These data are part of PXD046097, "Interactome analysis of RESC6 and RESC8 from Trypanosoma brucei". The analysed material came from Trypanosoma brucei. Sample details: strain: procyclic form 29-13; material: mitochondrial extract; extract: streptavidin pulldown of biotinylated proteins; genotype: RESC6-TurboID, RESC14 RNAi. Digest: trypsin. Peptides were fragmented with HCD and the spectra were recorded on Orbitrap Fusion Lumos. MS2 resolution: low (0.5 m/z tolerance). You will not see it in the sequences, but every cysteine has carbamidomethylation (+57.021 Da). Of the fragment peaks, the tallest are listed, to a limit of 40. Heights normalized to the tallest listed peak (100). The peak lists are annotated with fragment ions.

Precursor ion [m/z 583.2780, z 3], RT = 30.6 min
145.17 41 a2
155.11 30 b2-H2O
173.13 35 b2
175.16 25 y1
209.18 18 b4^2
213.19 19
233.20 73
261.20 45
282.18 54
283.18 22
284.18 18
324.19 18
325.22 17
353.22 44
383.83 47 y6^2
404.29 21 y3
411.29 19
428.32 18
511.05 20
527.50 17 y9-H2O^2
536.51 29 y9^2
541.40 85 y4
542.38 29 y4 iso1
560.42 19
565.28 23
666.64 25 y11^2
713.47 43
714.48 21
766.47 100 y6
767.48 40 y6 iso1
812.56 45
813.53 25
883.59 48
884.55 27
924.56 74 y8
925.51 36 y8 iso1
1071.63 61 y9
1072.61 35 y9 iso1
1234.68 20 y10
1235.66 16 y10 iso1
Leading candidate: ATEDPYFGTPQHTQR (confident)
Modified residues: none
Chemical formula: C76H110N22O26
Cleavages seen: 9 of 14
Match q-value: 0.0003
From protein: Uncharacterized protein (Tb08.5H5.480, Q57UJ2)
Protein positions: 345-359
Observed mass: 1746.812 Da
Order taken from the database: A1-T2, E3-D4, G8-T9, P10-Q11, T13-Q14